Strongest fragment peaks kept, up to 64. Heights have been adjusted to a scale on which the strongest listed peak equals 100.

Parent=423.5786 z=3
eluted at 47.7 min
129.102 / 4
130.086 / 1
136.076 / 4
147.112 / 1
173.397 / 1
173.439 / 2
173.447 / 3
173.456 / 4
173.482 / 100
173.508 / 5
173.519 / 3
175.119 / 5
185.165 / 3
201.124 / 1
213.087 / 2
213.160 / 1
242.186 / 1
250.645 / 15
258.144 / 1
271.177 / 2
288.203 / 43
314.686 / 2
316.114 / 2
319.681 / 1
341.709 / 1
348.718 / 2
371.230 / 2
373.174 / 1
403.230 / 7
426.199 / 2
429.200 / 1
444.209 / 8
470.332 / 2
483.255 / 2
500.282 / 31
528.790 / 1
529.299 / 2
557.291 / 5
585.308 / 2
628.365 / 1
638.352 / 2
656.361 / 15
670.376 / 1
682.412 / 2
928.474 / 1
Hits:
- VLKEDALPDLR, very high
Modifications: none; Molecular formula: C56H97N15O18; Calculated mass: 1267.7136 Da; Precursor error: +0.3 ppm; Intensity explained: 50%; Bonds covered: 7 of 10; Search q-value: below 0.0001
Interpreted peaks: 175.119 -> y1; 185.165 -> a2; 213.087 -> internal PD; 213.160 -> b2; 242.186 -> internal LK; 250.645 -> y4++; 258.144 -> internal KE; 271.177 -> y2-NH3; 288.203 -> y2; 316.114 -> internal EDA; 319.681 -> b6-H2O++; 371.230 -> internal LKE; 373.174 -> internal KED; 403.230 -> y3; 429.200 -> internal EDAL; 444.209 -> internal KEDA; 483.255 -> y4-NH3; 500.282 -> y4; 528.790 -> y9++; 628.365 -> a6; 638.352 -> b6-H2O; 656.361 -> b6; 928.474 -> y8

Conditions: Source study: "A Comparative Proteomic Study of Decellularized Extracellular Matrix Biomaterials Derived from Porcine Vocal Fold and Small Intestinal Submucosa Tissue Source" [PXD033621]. The sample was taken from Sus scrofa. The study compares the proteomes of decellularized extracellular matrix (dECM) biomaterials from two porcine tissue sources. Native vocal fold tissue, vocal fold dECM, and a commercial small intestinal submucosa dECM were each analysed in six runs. Recorded for this sample: material: vocal fold; treatment: native (not decellularized). Protease used: trypsin. Instrument of acquisition: Orbitrap Fusion.